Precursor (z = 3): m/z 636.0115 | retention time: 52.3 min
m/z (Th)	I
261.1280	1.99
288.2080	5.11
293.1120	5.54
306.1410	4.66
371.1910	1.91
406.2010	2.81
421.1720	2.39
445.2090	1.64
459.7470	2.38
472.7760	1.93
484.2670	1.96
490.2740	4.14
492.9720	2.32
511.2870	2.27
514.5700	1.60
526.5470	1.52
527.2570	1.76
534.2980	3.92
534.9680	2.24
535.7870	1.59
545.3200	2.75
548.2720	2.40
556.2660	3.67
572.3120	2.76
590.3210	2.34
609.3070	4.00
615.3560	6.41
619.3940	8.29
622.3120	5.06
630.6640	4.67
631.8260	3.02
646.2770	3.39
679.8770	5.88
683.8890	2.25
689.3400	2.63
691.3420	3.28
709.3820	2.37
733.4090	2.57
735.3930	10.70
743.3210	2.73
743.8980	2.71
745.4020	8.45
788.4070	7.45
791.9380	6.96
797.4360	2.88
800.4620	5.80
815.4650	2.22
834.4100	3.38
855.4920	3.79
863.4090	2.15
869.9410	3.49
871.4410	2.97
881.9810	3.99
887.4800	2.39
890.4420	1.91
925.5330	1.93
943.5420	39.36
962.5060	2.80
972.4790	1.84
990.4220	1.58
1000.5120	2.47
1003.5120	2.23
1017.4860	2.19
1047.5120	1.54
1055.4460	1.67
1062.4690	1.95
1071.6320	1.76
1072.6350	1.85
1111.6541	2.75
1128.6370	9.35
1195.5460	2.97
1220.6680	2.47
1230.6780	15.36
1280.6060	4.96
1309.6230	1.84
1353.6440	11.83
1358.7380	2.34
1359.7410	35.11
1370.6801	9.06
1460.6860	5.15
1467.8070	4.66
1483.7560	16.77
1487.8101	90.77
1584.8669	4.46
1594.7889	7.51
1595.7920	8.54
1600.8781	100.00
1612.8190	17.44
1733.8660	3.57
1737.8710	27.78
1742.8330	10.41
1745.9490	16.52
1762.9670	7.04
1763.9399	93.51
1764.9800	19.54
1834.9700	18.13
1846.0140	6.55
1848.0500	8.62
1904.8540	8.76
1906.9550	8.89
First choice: AAYLQETGKPLDETLKK as its M+1 isotope, probability 0.90
Chemical formula: C85H141N21O28
Calculated monoisotopic mass: 1904.0255 Da
Intensity explained: 22%
Backbone bonds with an ion: 8 of 16
Protein match: Annexin A1 (ANXA1, P04083)
Protein positions: 82-98
Protein's organism: Homo sapiens
Precursor neutral mass: 1905.013 Da (M+1 peak)
Stretches of unproven order: T7-G8, P10-L11, D12-K17
Labelled peaks:
m/z 306.1410: b3
m/z 615.3560: y11(2+)
m/z 679.8770: y12(2+)
m/z 733.4090: y6
m/z 735.3930: y13-17(2+)
m/z 743.8980: y13(2+)
m/z 791.9380: y14-17(2+)
m/z 800.4620: y14(2+)
m/z 834.4100: b8
m/z 871.4410: b16-17(2+)
m/z 881.9810: y15(2+)
m/z 925.5330: y8-18
m/z 943.5420: y8
m/z 962.5060: b9
m/z 1071.6320: y9
m/z 1072.6350: y9+i
m/z 1111.6541: y10-17
m/z 1358.7380: y12
m/z 1359.7410: y12+i
m/z 1612.8190: b15-18
m/z 1745.9490: y15-17
m/z 1762.9670: y15

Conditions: The sample material stems from Homo sapiens. Experimental condition: material: esophageal biopsy. Digestion protease: trypsin. Spectra were acquired on timsTOF Pro 2.